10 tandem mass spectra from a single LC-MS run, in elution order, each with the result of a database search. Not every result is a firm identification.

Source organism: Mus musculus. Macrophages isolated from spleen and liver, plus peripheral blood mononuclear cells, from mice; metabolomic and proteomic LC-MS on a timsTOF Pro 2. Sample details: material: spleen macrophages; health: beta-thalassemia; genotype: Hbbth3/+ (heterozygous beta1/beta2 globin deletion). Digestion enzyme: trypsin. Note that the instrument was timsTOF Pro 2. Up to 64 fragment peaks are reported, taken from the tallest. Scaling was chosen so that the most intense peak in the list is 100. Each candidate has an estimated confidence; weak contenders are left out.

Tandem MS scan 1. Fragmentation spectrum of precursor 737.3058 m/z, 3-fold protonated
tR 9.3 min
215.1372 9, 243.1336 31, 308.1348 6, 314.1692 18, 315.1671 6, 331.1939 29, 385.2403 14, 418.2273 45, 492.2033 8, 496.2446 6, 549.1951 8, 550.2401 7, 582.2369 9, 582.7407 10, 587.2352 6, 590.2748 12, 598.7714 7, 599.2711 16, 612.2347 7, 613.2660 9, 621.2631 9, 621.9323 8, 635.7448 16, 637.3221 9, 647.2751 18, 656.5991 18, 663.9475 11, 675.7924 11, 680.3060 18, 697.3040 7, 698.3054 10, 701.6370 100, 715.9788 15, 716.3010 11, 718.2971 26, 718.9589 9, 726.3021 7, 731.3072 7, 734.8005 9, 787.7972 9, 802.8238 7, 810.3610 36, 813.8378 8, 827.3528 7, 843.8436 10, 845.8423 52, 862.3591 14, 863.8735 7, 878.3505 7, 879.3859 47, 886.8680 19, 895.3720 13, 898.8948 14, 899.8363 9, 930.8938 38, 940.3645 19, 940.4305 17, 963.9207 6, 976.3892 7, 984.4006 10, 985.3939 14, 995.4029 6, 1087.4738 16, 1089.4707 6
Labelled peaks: y3 = 331.1939 | y4 = 418.2273 | y6 = 590.2748 | y8 = 810.3610 | y11^2 = 635.7448 | y18^2 = 984.4006 | y18^3 = 656.5991 | b2 = 243.1336 | b3 = 314.1692 | b6 = 637.3221 | b9 = 940.4305 | b10 = 1087.4738 | b17^2 = 940.3645 | a2 = 215.1372 | precursor-H2O^3 = 731.3072
Match: LEAVSHTSDM(ox)H(ox)C(cam)GYGDSPSK
ID confidence: 40%

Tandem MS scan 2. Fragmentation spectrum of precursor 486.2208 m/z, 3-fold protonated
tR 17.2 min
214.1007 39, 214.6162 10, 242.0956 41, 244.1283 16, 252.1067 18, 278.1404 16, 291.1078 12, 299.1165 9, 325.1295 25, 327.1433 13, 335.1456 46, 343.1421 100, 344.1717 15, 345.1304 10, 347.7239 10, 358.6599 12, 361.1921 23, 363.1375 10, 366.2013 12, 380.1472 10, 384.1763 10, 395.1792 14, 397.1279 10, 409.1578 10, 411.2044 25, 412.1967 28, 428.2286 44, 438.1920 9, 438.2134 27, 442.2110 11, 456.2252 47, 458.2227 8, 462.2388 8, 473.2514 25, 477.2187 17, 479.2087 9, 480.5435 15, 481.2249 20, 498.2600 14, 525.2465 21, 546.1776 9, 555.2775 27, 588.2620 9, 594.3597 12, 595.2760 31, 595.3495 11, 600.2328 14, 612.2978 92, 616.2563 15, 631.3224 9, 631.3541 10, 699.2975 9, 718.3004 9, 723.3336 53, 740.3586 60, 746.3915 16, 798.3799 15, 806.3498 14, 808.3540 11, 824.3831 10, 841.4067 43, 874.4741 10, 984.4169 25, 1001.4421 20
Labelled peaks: y2 = 361.1921 | y3 = 498.2600 | y4 = 555.2775 | y4^2 = 278.1404 | y5 = 612.2978 | y6 = 740.3586 | y7 = 841.4067 | y8 = 1001.4421 | b3 = 343.1421 | b4 = 456.2252 | b5 = 616.2563 | y2-NH3 = 344.1717 | y3-NH3 = 481.2249 | y5-NH3 = 595.2760 | y6-NH3 = 723.3336 | y7-NH3 = 824.3831 | y7-H2O^2 = 412.1967 | y8-NH3 = 984.4169 | b2-H2O = 242.0956 | b3-H2O = 325.1295 | b4-H2O = 438.2134 | b6-H2O = 699.2975 | a4 = 428.2286 | a5 = 588.2620 | precursor-NH3^3 = 480.5435 | int(GGH) = 252.1067
Match: C(cam)VT(-h2o)LC(cam)TQGGHWR
ID confidence: 70%

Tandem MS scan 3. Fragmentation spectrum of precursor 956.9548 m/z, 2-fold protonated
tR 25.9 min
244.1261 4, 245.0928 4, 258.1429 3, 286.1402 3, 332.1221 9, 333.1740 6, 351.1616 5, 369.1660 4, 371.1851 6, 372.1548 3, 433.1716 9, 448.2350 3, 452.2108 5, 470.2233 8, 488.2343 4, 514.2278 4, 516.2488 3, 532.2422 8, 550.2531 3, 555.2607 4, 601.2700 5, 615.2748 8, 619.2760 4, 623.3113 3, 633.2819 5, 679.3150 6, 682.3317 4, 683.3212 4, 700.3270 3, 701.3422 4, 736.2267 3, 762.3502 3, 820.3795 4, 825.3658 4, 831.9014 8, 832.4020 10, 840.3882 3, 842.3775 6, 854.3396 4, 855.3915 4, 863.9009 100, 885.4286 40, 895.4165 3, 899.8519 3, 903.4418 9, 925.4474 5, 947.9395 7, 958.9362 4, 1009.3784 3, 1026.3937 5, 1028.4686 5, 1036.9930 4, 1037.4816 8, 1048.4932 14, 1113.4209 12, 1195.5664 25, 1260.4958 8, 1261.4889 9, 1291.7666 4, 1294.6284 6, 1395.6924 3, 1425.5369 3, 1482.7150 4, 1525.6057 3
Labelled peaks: y4 = 448.2350 | y7 = 701.3422 | y9 = 885.4286 | y10 = 1048.4932 | y11 = 1195.5664 | y12 = 1294.6284 | y13 = 1395.6924 | y14 = 1482.7150 | y16^2 = 863.9009 | b6 = 619.2760 | b9 = 1028.4686 | y2-H2O = 258.1429 | y16-CH4SO^2 = 831.9014 | y16-NH3^2 = 855.3915 | b6-H2O = 601.2700 | b7-H2O = 700.3270 | precursor-H2O^2 = 947.9395 | int(PM(ox)) = 245.0928 | int(PM(ox)ST) = 433.1716 | int(PM(ox)STV) = 532.2422 | int(PM(ox)STVF) = 679.3150 | y16-CH4SO^2+i = 832.4020
Match: SVPM(ox)STVFYPSD(-h2o)GVATEK
ID confidence: 65%
Alternatives: SVPM(ox)STVFYPSDGVAT(-h2o)EK (5%); SVPM(ox)STVFYPSDGVATE(-h2o)K (5%)

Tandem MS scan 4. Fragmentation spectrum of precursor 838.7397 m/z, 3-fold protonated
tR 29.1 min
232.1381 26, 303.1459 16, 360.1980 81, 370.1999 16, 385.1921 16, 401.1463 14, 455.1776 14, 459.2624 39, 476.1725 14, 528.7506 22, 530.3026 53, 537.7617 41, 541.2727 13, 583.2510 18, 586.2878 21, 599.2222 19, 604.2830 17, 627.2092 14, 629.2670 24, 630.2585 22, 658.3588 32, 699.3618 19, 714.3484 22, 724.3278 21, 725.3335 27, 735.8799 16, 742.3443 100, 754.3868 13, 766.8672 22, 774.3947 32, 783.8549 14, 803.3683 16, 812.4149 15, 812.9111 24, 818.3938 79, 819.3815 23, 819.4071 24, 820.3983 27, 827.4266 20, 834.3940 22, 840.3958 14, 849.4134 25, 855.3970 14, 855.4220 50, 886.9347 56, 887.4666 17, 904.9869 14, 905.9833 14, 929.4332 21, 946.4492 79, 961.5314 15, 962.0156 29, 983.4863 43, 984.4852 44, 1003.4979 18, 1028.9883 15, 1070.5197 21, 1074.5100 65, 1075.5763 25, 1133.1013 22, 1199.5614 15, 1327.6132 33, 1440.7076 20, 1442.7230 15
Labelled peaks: y2 = 232.1381 | y3 = 360.1980 | y4 = 459.2624 | y5 = 530.3026 | y6 = 658.3588 | y7 = 818.3938 | y8 = 946.4492 | y9 = 1074.5100 | y9^2 = 537.7617 | y15^2 = 886.9347 | b3 = 401.1463 | b5 = 629.2670 | b6 = 742.3443 | b7 = 855.4220 | b8 = 983.4863 | b9 = 1070.5197 | b10 = 1199.5614 | b11 = 1327.6132 | b12 = 1440.7076 | y8-NH3 = 929.4332 | y12-NH3^2 = 714.3484 | b6-H2O = 724.3278 | b14-NH3^2 = 840.3958 | a7 = 827.4266 | b8+i = 984.4852
Match: C(pyrocam)KEDLILQSEQIQQC(cam)QAVQGR
ID confidence: 70%

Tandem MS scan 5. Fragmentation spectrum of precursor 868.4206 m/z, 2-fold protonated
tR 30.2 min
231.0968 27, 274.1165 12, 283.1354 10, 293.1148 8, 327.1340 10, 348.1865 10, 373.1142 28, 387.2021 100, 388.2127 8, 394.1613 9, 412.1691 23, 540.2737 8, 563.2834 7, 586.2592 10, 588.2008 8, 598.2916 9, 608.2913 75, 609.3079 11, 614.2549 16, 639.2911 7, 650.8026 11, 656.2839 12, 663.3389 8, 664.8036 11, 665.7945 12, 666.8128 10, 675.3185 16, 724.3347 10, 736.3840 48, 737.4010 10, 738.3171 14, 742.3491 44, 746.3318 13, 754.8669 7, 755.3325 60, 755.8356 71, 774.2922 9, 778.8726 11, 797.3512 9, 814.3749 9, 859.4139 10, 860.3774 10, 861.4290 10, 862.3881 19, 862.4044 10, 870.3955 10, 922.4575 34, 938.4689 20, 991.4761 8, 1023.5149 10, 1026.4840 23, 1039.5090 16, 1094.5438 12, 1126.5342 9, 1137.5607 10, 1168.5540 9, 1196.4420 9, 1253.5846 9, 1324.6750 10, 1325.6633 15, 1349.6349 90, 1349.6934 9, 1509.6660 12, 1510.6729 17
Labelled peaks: y3 = 412.1691 | y5 = 608.2913 | y6 = 736.3840 | y7 = 922.4575 | y8 = 1023.5149 | y9 = 1137.5607 | y11 = 1349.6349 | y11^2 = 675.3185 | y12 = 1509.6660 | y12^2 = 755.3325 | b3 = 387.2021 | b7 = 814.3749 | b11 = 1324.6750 | y2-H2O = 293.1148 | y3-H2O = 394.1613 | y11-NH3^2 = 666.8128 | y12-H2O^2 = 746.3318 | b7-NH3 = 797.3512 | precursor-H2O^2 = 859.4139 | int(TE) = 231.0968 | int(C(cam)PD) = 373.1142 | int(PDNTW) = 614.2549 | int(PDNTWK) = 742.3491 | y12^2+i = 755.8356 | y12+i = 1510.6729
Match: LLC(cam)PDNTWKPVTEY
ID confidence: 99%
Modified residues: carbamidomethylation on C3
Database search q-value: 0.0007

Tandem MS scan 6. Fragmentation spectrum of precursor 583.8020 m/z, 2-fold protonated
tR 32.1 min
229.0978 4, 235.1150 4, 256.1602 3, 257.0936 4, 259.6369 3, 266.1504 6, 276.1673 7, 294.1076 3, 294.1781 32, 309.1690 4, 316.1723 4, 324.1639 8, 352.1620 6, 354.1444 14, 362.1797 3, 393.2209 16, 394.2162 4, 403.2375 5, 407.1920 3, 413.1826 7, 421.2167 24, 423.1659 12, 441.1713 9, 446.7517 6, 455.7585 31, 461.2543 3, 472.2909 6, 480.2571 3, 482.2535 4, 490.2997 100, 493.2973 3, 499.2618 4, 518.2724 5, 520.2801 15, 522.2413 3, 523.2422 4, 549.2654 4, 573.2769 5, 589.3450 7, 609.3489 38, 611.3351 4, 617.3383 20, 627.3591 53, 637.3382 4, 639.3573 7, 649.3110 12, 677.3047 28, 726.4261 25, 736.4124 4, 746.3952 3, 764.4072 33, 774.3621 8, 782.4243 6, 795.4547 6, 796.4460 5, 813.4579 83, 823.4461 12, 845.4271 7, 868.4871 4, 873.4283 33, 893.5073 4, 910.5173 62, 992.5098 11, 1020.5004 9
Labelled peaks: y2 = 294.1781 | y4 = 490.2997 | y5 = 627.3591 | y6 = 726.4261 | y7 = 813.4579 | y8 = 910.5173 | y8^2 = 455.7585 | b2 = 257.0936 | b3 = 354.1444 | b6 = 677.3047 | b7 = 774.3621 | b8 = 873.4283 | b9 = 1020.5004 | y2-H2O = 276.1673 | y4-H2O = 472.2909 | y7-H2O = 795.4547 | y8-H2O^2 = 446.7517 | b4-H2O = 423.1659 | b5-H2O = 522.2413 | a2 = 229.0978 | a6 = 649.3110 | a8 = 845.4271 | int(SVH) = 324.1639 | int(PSVH) = 421.2167 | int(PSVHP) = 518.2724 | int(PSVHPV) = 617.3383
Match: C(pyrocam)LPSVHPVFK
ID confidence: 75%

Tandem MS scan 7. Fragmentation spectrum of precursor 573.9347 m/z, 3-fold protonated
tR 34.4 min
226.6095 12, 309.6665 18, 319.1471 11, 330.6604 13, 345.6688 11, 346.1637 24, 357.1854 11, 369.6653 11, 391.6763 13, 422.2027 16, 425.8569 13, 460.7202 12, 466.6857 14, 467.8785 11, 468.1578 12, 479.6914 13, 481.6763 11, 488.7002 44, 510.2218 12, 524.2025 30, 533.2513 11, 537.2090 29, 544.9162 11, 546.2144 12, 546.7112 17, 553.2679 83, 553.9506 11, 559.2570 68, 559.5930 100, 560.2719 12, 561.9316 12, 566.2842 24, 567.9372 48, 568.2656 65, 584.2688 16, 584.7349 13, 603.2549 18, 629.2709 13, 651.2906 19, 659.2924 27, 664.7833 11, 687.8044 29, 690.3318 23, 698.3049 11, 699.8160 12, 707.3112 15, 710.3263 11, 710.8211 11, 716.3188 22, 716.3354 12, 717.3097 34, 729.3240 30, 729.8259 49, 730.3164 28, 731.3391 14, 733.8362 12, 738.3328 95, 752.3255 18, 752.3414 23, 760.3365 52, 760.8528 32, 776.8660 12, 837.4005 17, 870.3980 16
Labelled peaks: y4 = 553.2679 | y5 = 690.3318 | y5^2 = 345.6688 | y6 = 837.4005 | y8^2 = 546.2144 | y10^2 = 659.2924 | y12^2 = 760.3365 | b10^2 = 584.2688 | b12^2 = 729.8259 | y7-H2O^2 = 460.7202 | y8-H2O^2 = 537.2090 | precursor-H2O^3 = 567.9372 | precursor-NH3^3 = 568.2656
Match: SITTIIDTFHQYSR, carrying a calcium ion in place of two protons (+37.947 Da) at an undetermined site
ID confidence: 90%

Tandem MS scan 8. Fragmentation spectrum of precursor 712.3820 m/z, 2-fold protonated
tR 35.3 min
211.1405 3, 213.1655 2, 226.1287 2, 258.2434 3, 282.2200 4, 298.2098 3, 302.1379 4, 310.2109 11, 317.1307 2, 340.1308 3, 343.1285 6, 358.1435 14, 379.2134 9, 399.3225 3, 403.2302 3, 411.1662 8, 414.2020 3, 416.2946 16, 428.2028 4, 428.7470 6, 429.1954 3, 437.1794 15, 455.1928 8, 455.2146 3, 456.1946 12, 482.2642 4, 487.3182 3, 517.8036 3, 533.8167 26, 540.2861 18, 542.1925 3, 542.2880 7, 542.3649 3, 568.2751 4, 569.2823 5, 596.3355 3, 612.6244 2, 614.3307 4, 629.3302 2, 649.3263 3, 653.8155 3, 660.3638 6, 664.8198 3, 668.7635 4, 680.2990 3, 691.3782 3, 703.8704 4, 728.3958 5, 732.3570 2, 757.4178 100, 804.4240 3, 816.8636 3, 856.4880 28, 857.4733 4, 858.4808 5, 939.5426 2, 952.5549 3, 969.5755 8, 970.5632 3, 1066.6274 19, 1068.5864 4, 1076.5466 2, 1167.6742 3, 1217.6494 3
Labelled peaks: y3 = 416.2946 | y5 = 660.3638 | y6 = 757.4178 | y6^2 = 379.2134 | y7 = 856.4880 | y7^2 = 428.7470 | y8 = 969.5755 | y9 = 1066.6274 | y9^2 = 533.8167 | y10 = 1167.6742 | b3 = 358.1435 | b4 = 455.1928 | b5 = 568.2751 | y8-NH3 = 952.5549 | b3-H2O = 340.1308 | b4-H2O = 437.1794 | a5 = 540.2861 | precursor-NH3^2 = 703.8704 | int(PLV) = 310.2109 | int(PEDL) = 455.2146
Match: C(pyrocam)LTPLVPEDLRK
ID confidence: 75%

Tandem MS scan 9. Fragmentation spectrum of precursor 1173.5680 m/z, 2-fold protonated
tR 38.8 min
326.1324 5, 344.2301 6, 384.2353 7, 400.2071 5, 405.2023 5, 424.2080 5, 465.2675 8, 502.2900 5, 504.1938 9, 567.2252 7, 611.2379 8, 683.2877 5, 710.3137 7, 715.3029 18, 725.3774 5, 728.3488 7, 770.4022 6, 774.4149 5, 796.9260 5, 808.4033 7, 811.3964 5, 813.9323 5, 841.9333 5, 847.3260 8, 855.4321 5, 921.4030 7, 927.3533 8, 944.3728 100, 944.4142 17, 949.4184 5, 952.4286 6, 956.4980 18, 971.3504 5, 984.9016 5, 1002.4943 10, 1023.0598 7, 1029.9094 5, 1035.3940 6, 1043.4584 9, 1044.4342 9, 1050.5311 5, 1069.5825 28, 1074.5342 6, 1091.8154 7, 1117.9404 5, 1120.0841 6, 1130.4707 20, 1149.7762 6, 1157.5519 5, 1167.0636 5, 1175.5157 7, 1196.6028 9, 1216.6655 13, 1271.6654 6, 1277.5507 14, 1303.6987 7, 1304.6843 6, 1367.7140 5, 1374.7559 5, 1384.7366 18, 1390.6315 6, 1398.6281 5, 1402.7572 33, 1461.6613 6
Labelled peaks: y7 = 847.3260 | y8 = 944.3728 | y9 = 1043.4584 | y10 = 1130.4707 | y11 = 1277.5507 | y12 = 1390.6315 | b9 = 956.4980 | b10 = 1069.5825 | b11 = 1216.6655 | b12 = 1303.6987 | b13 = 1402.7572 | b18^2 = 1002.4943 | y3-NH3 = 326.1324 | y8-NH3 = 927.3533 | b13-H2O = 1384.7366 | b19-NH3^2 = 1050.5311 | a13 = 1374.7559
Match: SLGLKDDNIIFSVPTDQC(cam)ID(-h2o)N
ID confidence: 30%

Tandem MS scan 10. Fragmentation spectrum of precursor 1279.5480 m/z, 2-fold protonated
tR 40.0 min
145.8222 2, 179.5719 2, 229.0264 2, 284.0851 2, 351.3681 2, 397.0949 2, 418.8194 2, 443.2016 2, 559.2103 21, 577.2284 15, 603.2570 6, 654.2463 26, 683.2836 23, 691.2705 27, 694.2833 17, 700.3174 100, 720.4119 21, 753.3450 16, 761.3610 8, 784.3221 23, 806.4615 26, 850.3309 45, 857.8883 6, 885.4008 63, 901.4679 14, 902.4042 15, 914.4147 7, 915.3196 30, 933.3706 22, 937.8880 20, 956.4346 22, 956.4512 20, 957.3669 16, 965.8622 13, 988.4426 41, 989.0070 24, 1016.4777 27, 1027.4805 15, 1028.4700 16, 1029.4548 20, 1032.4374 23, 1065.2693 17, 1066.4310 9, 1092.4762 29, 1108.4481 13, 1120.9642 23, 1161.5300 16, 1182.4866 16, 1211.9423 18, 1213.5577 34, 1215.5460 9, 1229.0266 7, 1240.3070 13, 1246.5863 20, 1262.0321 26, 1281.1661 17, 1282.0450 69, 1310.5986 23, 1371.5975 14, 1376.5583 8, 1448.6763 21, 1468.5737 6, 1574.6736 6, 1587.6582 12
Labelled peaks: y6 = 603.2570 | y7 = 700.3174 | y9 = 885.4008 | y10 = 956.4346 | y11 = 1027.4805 | y12 = 1213.5577 | y21^2 = 1120.9642 | b5 = 577.2284 | b7 = 850.3309 | b10 = 1182.4866 | y7-NH3 = 683.2836 | y22-H2O^2 = 1161.5300 | b5-H2O = 559.2103
Match: W(diox)VDGSSWNFAYWAAGQPC(cam)PGGGR
ID confidence: 35%